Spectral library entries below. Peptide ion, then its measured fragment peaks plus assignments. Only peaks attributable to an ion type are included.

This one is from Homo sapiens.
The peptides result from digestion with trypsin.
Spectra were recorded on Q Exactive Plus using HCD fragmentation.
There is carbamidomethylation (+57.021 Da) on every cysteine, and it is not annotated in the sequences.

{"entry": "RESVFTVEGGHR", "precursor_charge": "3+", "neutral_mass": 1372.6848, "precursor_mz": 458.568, "peakList": [[102.055, 73, "imm. E"], [110.071, 29, "imm. H"], [120.081, 91, "imm. F"], [175.119, 52, "y1"], [213.613, 5, "y4++"], [268.139, 15, "b2-H2O"], [312.178, 6, "y2"], [351.682, 5, "b6-H2O++"], [373.180, 7, "b3"], [409.195, 7, "y4-NH3"], [426.220, 91, "y4"], [444.256, 13, "a4"], [472.251, 54, "b4"], [537.253, 21, "y5-H2O"], [555.262, 100, "y5"], [591.323, 14, "a5"], [619.317, 48, "b5"], [654.326, 26, "y6"], [702.357, 39, "b6-H2O"], [720.365, 39, "b6"], [755.374, 14, "y7"], [791.439, 12, "a7"], [819.432, 15, "b7"]]}
ID confidence: secure

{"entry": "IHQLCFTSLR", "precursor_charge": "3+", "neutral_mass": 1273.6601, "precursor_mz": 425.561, "peakList": [[101.071, 4, "imm. Q"], [110.072, 43, "imm. H"], [112.087, 3, "imm. R-NH3"], [120.081, 100, "imm. F"], [133.043, 27, "imm. C(cam)"], [158.093, 4, "y1-NH3"], [173.129, 13, "SL-CO internal"], [175.119, 40, "y1"], [189.088, 2, "TS internal"], [201.124, 8, "SL internal"], [214.155, 2, "QL-CO internal"], [221.128, 3, "FT-CO internal"], [223.156, 12, "a2"], [231.114, 4, "FT-H2O internal"], [242.149, 3, "QL internal"], [249.121, 3, "FT internal"], [251.150, 36, "b2"], [266.124, 3, "HQ internal"], [271.176, 3, "y2-NH3"], [288.202, 10, "y2"], [358.209, 3, "y3-NH3"], [361.197, 4, "b3-H2O"], [375.235, 30, "y3"], [379.209, 37, "b3"], [476.283, 44, "y4"], [492.294, 13, "b4"], [539.241, 3, "HQLC internal"], [605.343, 4, "y5-H2O"], [623.352, 28, "y5"], [652.325, 3, "b5"]]}
ID confidence: secure